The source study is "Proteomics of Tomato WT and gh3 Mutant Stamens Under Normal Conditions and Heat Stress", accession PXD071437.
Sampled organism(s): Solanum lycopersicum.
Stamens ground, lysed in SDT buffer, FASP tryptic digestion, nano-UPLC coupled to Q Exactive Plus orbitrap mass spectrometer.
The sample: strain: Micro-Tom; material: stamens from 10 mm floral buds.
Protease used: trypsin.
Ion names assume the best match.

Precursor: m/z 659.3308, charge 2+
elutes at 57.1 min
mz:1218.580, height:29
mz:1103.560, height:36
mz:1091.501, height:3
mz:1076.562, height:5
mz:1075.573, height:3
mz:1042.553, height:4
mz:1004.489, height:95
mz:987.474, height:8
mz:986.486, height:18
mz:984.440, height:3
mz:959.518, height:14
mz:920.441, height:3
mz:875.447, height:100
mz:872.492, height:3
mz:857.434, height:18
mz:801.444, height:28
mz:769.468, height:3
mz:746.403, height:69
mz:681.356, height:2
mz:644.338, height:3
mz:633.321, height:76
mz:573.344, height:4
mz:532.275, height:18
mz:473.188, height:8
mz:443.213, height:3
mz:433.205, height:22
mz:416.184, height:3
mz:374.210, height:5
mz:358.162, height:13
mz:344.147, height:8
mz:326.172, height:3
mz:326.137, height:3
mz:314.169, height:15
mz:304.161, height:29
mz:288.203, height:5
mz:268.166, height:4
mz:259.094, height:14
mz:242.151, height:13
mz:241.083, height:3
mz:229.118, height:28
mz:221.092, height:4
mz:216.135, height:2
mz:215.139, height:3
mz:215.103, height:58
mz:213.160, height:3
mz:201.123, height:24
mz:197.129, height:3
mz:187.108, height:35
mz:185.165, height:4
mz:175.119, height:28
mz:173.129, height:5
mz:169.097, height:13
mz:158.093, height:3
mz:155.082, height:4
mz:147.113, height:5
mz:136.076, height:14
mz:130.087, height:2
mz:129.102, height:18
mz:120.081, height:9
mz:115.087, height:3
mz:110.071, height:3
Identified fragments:
875.447 → y7
1004.489 → y8
633.321 → y5
746.403 → y6
215.103 → b2
1103.560 → y9
187.108 → a2
304.161 → y2
1218.580 → y10
175.119 → y1
229.118 → internal-VE
201.123 → internal-TV
433.205 → y3
532.275 → y4
857.434 → y7-H2O
986.486 → y8-H2O
314.169 → b3
259.094 → internal-EE
358.162 → internal-VEE
344.147 → internal-DVE
473.188 → internal-DVEE
173.129 → internal-TV-CO
326.137 → internal-DVE-H2O
197.129 → internal-LT-H2O
215.139 → internal-LT
241.083 → internal-EE-H2O
443.213 → b4
158.093 → y1-NH3
What it could be:
- VDVEELTVEER 0.99
Modifications: none
Elemental formula: C55H92N14O23
Calculated monoisotopic mass: 1316.6460 Da
Mass error: +0.8 ppm
Matched intensity: 79%
Bond coverage: 10 of 10
Neutral mass: 1316.647 Da
Residues whose order the peaks leave open: none